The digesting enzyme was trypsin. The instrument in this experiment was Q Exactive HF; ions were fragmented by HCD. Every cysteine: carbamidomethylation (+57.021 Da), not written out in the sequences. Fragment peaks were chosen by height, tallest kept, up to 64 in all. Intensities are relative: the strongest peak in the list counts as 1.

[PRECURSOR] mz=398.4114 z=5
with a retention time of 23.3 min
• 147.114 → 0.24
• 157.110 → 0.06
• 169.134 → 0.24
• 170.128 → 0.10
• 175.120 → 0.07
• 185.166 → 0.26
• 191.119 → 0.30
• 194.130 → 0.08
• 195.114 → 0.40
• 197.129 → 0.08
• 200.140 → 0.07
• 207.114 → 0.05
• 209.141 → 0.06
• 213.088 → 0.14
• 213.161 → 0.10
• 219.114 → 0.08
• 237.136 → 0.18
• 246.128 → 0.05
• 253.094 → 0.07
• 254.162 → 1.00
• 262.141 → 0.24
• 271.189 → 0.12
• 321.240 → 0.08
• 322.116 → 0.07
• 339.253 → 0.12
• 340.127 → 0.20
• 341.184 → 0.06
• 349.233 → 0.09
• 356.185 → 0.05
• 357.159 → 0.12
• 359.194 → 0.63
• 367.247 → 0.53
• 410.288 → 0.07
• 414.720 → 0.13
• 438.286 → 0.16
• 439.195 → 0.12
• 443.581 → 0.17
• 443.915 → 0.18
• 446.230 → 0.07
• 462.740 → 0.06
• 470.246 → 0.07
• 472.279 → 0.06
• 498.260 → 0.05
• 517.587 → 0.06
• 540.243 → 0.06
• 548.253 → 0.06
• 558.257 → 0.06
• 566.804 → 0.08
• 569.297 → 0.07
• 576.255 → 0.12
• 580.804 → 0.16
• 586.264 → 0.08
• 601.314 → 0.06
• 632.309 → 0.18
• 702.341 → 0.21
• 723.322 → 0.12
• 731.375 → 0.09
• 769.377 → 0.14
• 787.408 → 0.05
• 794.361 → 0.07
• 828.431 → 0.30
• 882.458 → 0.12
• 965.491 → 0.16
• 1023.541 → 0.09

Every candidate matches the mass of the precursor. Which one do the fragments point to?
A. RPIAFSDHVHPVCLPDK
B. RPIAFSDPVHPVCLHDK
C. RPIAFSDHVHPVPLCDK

The answer is A.

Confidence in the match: almost certain
Fragment ions: 147.114 y1, 169.134 int PV-CO, 175.120 b3-H2O 2+, 191.119 int AF-CO, 197.129 int PV, 213.088 int PD, 219.114 int AF, 237.136 b2-NH3, 253.094 int DH, 254.162 b2, 262.141 y2, 322.116 int SDH-H2O, 339.253 a3, 340.127 int SDH, 341.184 y3-H2O, 349.233 b3-H2O, 357.159 int PVC, 359.194 y3, 367.247 b3, 410.288 a4, 414.720 y7 2+, 438.286 b4, 439.195 int SDHV, 462.740 b8 2+, 470.246 int PVCL, 472.279 y4, 517.587 y13 3+, 580.804 b10 2+, 601.314 y10 2+, 632.309 y5, 702.341 y12 2+, 731.375 y6, 787.408 b7, 828.431 y7, 965.491 y8, 1023.541 b9